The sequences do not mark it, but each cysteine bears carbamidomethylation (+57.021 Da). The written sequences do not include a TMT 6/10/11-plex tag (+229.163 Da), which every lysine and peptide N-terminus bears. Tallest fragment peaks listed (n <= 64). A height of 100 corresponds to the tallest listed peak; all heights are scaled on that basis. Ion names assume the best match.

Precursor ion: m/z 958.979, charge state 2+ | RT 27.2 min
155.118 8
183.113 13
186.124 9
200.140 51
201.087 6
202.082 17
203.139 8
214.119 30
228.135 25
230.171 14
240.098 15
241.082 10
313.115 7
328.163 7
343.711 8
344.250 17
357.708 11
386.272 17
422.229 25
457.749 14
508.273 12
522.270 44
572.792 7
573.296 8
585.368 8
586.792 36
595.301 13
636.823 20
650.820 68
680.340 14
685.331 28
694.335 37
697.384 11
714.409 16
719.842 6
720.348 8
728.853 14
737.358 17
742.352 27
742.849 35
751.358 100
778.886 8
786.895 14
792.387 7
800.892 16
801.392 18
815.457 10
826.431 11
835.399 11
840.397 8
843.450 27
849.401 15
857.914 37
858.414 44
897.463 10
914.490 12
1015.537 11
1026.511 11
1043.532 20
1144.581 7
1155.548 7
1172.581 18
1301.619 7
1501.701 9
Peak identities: 751.358 b11^2 | 650.820 b9^2 | 200.140 int NL-28 | 858.414 b13^2 iso1 | 522.270 b7^2 | 857.914 b13^2 | 694.335 b10^2 | 586.792 b8^2 | 742.849 b11-17^2 | 214.119 int NV | 685.331 b10-18^2 | 843.450 b5 | 742.352 b11-18^2 | 228.135 int NL | 1043.532 b7 | 1172.581 b8 | 801.392 b12^2 iso1 | 202.082 int SN | 386.272 b1 | 800.892 b12^2 | 714.409 b4 | 849.401 b13-17^2 | 230.171 whole tag | 914.490 b6 | 697.384 b4-17 | 1026.511 b7-17 | 826.431 b5-17 | 1015.537 a7 | 897.463 b6-17 | 815.457 a5 | 186.124 int NV-28 | 1501.701 b11 | 585.368 b3 | 203.139 y2 | 328.163 int NVN | 1155.548 b8-17 | 1144.581 a8 | 201.087 int AE
Hits:
1) RQAEEAEEQSNVNLA (confident, 99%)
PTMs: only the fixed ones | Intensity explained: 74% | Bonds covered: 12 of 14 | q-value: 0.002 | Peptide ends: one end was not made by the enzyme

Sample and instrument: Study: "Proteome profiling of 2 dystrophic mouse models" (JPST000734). The material is from Mus musculus. Sample conditions: strain: C57BL/6 background; material: tibialis anterior muscle; health: mixed: healthy and Duchenne muscular dystrophy models; multiplexed genotypes: wild type, mdx, mdx52 (3 mice each); fraction: IEF fraction 25. Cleaved with trypsin. Fragmentation: HCD; instrument: Q Exactive.